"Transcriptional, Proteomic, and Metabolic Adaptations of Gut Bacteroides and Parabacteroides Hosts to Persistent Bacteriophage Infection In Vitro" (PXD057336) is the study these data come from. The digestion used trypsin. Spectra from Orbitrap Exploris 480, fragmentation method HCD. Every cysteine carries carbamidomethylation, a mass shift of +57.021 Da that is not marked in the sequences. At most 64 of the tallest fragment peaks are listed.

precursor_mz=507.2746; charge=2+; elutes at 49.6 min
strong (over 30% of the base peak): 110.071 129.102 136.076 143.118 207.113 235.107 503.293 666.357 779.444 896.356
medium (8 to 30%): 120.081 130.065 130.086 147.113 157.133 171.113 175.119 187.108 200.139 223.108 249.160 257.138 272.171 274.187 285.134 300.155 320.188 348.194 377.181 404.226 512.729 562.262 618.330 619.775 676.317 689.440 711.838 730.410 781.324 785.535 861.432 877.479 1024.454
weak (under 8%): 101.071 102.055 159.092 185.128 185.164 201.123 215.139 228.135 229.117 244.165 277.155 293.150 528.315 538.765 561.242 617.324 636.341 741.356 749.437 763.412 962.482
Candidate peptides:
1) AYIYVTQR | 0.99
Formula: C47H72N12O13
Precursor error: +0.5 ppm
Bonds covered: 5 of 7
Order not shown by the fragments: A1-Y2, T6-Q7
Assignments:
175.119	y1
404.226	y3
503.293	y4
666.357	y5
779.444	y6
235.107	b2
348.194	b3
207.113	a2
101.071	immonium Q
136.076	immonium Y